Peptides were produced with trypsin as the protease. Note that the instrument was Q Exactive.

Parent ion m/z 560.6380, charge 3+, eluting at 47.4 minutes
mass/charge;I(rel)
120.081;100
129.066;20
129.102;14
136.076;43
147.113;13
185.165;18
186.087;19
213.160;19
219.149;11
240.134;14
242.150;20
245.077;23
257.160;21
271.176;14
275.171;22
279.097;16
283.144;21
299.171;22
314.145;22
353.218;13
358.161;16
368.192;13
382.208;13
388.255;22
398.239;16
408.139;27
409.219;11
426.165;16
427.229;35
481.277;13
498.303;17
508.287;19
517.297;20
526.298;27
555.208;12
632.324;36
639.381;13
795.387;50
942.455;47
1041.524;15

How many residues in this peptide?
Peptide length = 16 residues.

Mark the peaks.
ion	m/z
y1	147.11
y2	275.17
y3	388.26
y4	517.30
y5	632.32
y6	795.39
y7	942.46
y8	1041.52
b2	129.07
b3	186.09
b5	314.15
b6	427.23
b7	526.30
b8	639.38
y1-H2O	129.10
y2-H2O	257.16
b6-H2O	409.22
b7-H2O	508.29
a7	498.30
internal-LV-CO	185.17
internal-LV	213.16
internal-LQ	242.15
internal-DE	245.08
internal-YD	279.10
internal-GGAL	299.17
internal-DEL	358.16
internal-YDE	408.14
internal-FYD	426.17
internal-FYDE	555.21
imm F	120.08
imm Y	136.08

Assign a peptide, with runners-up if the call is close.
GAGGALVLVFYDELQK
Confidence in the match: confident
Not ruled out: none in contention

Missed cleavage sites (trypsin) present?
No missed sites.

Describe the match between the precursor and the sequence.
Referenced to the computed m/z of 560.6383, the error is -0.5 ppm.